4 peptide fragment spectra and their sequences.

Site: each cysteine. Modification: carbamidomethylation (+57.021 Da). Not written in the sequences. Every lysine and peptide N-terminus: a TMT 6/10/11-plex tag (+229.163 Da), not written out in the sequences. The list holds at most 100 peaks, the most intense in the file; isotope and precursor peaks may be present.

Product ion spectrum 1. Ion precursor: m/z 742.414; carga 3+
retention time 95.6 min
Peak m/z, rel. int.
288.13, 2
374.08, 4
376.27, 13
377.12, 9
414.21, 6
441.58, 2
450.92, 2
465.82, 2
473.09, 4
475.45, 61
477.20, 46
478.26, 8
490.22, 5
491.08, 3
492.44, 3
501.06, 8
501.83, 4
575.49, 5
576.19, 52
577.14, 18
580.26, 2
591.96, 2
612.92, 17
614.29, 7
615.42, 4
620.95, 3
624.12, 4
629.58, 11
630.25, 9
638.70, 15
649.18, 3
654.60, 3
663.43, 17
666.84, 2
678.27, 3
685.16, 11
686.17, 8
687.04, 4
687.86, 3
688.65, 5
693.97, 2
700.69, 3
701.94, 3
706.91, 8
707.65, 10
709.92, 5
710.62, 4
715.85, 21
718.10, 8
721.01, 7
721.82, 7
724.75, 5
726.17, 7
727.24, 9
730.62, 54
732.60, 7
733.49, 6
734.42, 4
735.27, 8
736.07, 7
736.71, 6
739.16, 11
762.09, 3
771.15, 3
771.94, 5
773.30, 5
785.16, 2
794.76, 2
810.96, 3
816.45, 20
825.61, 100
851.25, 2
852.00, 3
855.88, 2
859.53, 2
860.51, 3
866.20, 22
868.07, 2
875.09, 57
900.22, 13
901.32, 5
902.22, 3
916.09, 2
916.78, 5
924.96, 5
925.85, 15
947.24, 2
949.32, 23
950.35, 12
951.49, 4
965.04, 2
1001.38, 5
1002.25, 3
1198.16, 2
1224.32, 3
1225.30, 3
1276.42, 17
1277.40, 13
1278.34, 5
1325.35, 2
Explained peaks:
* 376.27 = y1
* 477.20 = y2
* 576.19 = y3
* 739.16 = y4
* 949.32 = y6
* 475.45 = y6^2
* 1224.32 = y8
* 612.92 = y8^2
* 1325.35 = y9
* 663.43 = y9^2
* 727.24 = y10^2
* 414.21 = b2
* 614.29 = b4
* 685.16 = b5
* 900.22 = b7
* 1001.38 = b8
* 501.06 = b8^2
* 1276.42 = b10
* 638.70 = b10^2
* 825.61 = b13^2
* 875.09 = b14^2
* 925.85 = b15^2
* 629.58 = b10-18^2
* 816.45 = b13-18^2
* 478.26 = y2 13C
* 577.14 = y3 13C
* 615.42 = b4 13C
* 901.32 = b7 13C
* 950.35 = y6 13C
* 1002.25 = b8 13C
* 1225.30 = y8 13C
* 1277.40 = b10 13C
Leading candidate: AITVASQTN[Deamidated]CPLYVTK (confidence 0.98)

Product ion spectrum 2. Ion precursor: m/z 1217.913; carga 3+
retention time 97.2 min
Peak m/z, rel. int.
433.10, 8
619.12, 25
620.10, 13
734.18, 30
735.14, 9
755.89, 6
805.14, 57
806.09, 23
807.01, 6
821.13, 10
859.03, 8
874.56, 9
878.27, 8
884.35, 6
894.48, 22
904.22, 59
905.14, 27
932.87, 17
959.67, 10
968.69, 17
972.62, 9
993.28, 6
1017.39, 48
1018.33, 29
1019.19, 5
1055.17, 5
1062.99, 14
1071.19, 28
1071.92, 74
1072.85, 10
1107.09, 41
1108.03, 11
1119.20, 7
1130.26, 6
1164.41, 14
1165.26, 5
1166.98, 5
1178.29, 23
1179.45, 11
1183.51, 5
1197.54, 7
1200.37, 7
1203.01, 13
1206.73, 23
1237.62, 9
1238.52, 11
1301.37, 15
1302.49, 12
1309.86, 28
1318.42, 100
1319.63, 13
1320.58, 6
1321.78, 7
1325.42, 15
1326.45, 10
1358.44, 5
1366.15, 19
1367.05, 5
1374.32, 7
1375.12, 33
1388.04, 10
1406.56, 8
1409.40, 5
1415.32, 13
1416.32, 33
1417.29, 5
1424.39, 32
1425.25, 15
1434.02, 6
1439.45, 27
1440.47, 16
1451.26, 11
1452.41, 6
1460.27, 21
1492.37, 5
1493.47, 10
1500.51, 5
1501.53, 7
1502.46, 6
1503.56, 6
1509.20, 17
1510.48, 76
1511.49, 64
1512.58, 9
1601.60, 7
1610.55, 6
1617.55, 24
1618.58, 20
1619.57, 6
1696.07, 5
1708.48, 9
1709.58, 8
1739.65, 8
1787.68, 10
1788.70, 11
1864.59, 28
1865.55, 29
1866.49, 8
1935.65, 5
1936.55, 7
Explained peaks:
* 433.10 = y4
* 619.12 = y5
* 734.18 = y6
* 805.14 = y7
* 904.22 = y8
* 1017.39 = y9
* 1130.26 = y10
* 1617.55 = y15
* 1787.68 = y17
* 894.48 = y17^2
* 972.62 = y19^2
* 1071.92 = y21^2
* 1107.09 = y22^2
* 1164.41 = y23^2
* 1237.62 = y24^2
* 1388.04 = y27^2
* 1416.32 = y28^2
* 1509.20 = y30^2
* 821.13 = b6
* 878.27 = b7
* 993.28 = b8
* 1178.29 = b10
* 1325.42 = b11
* 1439.45 = b12
* 1510.48 = b13
* 1708.48 = b15
* 1864.59 = b17
* 932.87 = b17^2
* 1935.65 = b18
* 968.69 = b18^2
* 1318.42 = b25^2
* 1375.12 = b26^2
* 1424.39 = b27^2
* 1610.55 = b30^2
* 1696.07 = b32^2
* 1739.65 = b33^2
* 1493.47 = b13-17
* 1166.98 = b22-18^2
* 1301.37 = y25^2 or y12
* 620.10 = y5 13C
* 735.14 = y6 13C
* 806.09 = y7 13C
* 905.14 = y8 13C
* 1018.33 = y9 13C
* 1179.45 = b10 13C
* 1326.45 = b11 13C
* 1440.47 = b12 13C
* 1511.49 = b13 13C
* 1618.58 = y15 13C
* 1709.58 = b15 13C
* 1788.70 = y17 13C
* 1865.55 = b17 13C
* 1936.55 = b18 13C
Leading candidate: FGSNGEGN[Deamidated]GQFNAPTGVAVDSNGNIIVADWGNSR (confidence 0.90)

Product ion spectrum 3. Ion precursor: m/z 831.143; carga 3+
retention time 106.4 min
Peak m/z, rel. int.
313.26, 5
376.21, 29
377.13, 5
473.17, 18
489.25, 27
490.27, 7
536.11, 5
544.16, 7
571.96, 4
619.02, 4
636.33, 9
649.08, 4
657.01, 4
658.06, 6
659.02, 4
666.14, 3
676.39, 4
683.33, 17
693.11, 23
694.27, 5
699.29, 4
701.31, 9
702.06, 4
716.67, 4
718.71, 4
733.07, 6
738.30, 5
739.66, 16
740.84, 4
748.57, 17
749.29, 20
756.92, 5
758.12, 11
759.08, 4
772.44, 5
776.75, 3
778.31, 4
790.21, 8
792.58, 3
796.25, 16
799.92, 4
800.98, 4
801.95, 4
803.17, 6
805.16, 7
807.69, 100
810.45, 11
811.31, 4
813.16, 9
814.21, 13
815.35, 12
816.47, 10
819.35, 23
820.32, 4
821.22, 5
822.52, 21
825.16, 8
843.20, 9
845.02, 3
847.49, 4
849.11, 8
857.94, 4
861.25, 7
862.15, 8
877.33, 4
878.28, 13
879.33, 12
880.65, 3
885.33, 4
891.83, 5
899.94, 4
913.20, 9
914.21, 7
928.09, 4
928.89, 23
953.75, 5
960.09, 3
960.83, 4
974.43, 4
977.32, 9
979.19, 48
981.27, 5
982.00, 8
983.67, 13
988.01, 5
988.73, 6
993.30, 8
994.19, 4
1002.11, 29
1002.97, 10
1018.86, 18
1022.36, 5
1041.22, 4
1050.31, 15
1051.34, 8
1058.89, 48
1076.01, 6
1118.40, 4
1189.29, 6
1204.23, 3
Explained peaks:
* 376.21 = y1
* 489.25 = y2
* 636.33 = y3
* 878.28 = y6
* 977.32 = y7
* 699.29 = b4
* 701.31 = b11^2
* 758.12 = b12^2
* 843.20 = b14^2
* 928.89 = b16^2
* 1002.11 = b17^2
* 1058.89 = b18^2
* 807.69 = b13^2 or y5
* 377.13 = y1 13C
* 490.27 = y2 13C
Leading candidate: NLIETIQTN[Deamidated]GSLVANGFLK (confidence 0.95)

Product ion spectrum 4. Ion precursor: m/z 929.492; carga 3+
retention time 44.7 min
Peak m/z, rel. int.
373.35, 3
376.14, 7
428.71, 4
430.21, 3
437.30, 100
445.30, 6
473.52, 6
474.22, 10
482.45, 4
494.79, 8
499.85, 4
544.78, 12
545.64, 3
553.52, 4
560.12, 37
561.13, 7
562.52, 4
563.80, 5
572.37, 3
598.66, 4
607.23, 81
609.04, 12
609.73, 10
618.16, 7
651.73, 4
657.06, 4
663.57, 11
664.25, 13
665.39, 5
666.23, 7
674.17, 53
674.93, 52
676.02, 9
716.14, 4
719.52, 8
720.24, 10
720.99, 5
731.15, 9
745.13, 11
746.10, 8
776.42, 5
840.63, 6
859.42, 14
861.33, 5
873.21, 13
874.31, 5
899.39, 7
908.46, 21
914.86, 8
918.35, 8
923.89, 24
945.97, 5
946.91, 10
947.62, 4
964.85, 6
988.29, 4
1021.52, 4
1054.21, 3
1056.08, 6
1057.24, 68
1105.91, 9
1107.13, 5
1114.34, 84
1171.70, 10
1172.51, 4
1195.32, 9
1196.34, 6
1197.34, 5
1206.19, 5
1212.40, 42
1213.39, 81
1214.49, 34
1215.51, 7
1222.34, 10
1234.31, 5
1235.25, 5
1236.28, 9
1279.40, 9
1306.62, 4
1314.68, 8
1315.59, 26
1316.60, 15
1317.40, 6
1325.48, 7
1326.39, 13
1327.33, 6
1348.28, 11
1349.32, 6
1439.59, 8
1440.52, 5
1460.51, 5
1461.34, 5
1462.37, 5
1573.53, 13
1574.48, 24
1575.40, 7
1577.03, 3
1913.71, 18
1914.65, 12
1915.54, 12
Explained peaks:
* 376.14 = y1
* 873.21 = y5
* 437.30 = y5^2
* 988.29 = y6
* 494.79 = y6^2
* 1213.39 = y8
* 607.23 = y8^2
* 1326.39 = y9
* 663.57 = y9^2
* 1439.59 = y10
* 720.24 = y10^2
* 1057.24 = y16^2
* 1114.34 = y17^2
* 1171.70 = y18^2
* 1222.34 = y19^2
* 859.42 = b6
* 1234.31 = b9
* 1460.51 = b11
* 731.15 = b11^2
* 1573.53 = b12
* 1913.71 = b15
* 1195.32 = y8-18
* 657.06 = b4-17
* 674.17 = b4 or b10^2
* 745.13 = b5 or y4
* 874.31 = y5 13C
* 1196.34 = y8-18 13C
* 1214.49 = y8 13C
* 1327.33 = y9 13C
* 1440.52 = y10 13C
* 1461.34 = b11 13C
* 1914.65 = b15 13C
Leading candidate: NTNDANSCQIIIPQN[Deamidated]QVNRK (confidence 0.85) / NTNDANSCQIIIPQNQVN[Deamidated]RK (confidence 0.10)
The fragments leave the site open.

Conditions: Sample origin: Mus musculus. Peptides were generated by digestion with trypsin. Fragmentation by CID. MS2 resolution: low (0.5 m/z tolerance).